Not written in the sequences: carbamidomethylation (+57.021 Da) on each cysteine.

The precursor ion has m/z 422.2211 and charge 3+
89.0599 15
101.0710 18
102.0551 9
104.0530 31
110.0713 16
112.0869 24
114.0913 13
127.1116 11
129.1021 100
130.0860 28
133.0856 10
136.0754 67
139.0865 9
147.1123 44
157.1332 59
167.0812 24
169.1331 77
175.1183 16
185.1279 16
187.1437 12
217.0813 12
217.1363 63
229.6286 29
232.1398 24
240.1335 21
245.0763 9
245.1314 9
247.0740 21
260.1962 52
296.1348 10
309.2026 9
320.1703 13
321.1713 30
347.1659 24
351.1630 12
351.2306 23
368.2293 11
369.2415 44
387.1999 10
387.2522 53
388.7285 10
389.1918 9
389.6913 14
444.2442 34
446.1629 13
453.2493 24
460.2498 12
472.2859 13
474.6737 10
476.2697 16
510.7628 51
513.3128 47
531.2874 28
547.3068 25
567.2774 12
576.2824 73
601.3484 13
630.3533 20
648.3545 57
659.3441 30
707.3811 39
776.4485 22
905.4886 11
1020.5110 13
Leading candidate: IMDEKTASELK 99%
Formula: C53H93N13O20S
Theoretical neutral mass: 1263.6381 Da
Precursor mass error: +2.7 ppm
Bond coverage: 9 of 10
From protein: Transcription initiation factor TFIID subunit 5 (TAF5, Q15542)
Organism: Homo sapiens
Precursor neutral mass: 1263.641 Da
Assignments: y1 = 147.1123; y2 = 260.1962; y4 = 476.2697; y5 = 547.3068; y6 = 648.3545; y7 = 776.4485; y7++ = 388.7285; y8 = 905.4886; y8++ = 453.2493; y9 = 1020.5110; y9++ = 510.7628; y10++ = 576.2824; b2 = 245.1314; y1-H2O = 129.1021; y1-NH3 = 130.0860; y8-H2O++ = 444.2442; y10-H2O++ = 567.2774; b6-NH3++ = 351.1630; a2 = 217.1363; Imm-E = 102.0551; Imm-M = 104.0530

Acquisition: Biological source: Homo sapiens. Sample details: strain: HEK293T; material: cells. The protein sample was treated with trypsin for digestion. Fragmentation was done with HCD.